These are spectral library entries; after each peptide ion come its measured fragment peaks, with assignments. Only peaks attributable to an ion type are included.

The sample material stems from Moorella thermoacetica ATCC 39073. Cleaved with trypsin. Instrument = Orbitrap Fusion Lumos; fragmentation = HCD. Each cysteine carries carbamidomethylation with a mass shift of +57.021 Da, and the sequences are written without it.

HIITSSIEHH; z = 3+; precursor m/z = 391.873
110.0716	190	imm. H
156.0770	999	y1
223.1557	392	a2
239.1139	117	int. EH-28
249.0984	90	int. EH-18
251.1505	437	b2
267.1089	228	int. EH
275.1254	273	y2-18
293.1344	97	y2
346.2238	260	b3-18
364.2352	217	b3
380.1924	65	int. IEH
404.1682	135	y3-18
422.1784	156	y3
447.2726	151	b4-18
465.2825	68	b4
534.3048	82	b5-18
621.3350	71	b6-18
622.2935	68	y5
Confidence in the match: confident

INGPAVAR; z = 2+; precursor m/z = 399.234
158.0926	333	y1-17
175.1191	999	y1
246.1563	178	y2
257.1604	140	y5(2+)
416.2601	145	y4
513.3171	163	y5
570.3361	426	y6
667.3542	279	y7-17
684.3822	357	y7
Confidence in the match: confident